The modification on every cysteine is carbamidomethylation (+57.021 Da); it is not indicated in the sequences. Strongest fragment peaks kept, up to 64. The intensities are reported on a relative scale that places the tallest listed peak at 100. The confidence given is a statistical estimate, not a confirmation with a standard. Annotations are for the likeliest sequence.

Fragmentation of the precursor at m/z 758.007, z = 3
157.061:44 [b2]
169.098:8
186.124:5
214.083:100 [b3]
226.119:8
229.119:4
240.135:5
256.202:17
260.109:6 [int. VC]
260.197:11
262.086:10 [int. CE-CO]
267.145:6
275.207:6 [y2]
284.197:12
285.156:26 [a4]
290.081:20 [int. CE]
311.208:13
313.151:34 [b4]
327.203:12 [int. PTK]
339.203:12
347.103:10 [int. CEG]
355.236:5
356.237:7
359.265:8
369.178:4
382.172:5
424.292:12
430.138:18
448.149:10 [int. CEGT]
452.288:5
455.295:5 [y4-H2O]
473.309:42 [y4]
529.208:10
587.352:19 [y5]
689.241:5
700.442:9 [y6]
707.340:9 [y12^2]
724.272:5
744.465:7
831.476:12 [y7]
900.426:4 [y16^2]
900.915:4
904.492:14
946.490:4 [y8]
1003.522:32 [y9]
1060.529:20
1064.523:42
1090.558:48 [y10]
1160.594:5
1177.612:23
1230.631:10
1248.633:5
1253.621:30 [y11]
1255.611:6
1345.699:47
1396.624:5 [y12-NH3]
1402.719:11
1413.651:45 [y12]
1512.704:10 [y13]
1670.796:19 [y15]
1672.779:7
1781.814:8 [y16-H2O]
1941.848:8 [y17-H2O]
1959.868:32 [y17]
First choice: (+27.99)-AGGVCEGTVCYSGDMLNPTKK
P(correct): 90%
Modified residues: formylation on the N-terminus | Formula: C93H150N26O34S3 | Protein match: Pyruvate carboxylase (SMACR_05967, A0A8S8ZUM7) | Observed mass: 2270.999 Da | Order not shown by the fragments: A1-G2, G7-T8, P18-T19

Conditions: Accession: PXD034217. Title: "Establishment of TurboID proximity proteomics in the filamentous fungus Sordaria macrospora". The sample material stems from Sordaria macrospora. The study establishes TurboID-based proximity labeling (BioID) in the filamentous fungus Sordaria macrospora, using the STRIPAK complex interactor SCI1 as bait. Four biological replicates of a deletion strain complemented with SCI1-TurboID and four of a control strain expressing free TurboID were biotin-boosted, and biotinylated proteins were affinity-enriched and quantified label-free. Experimental condition: material: mycelium; medium: Sordaria Westergaard's medium with 50 nM biotin and 40 mg/L arginine; time: 4 days growth; treatment: biotin boost 10 µM, 30 min; extract: biotin affinity purification (Strep-Tactin). Protease: trypsin. Acquired on Q Exactive HF. Fragments with a clear isotope pattern were recalculated as singly charged ions.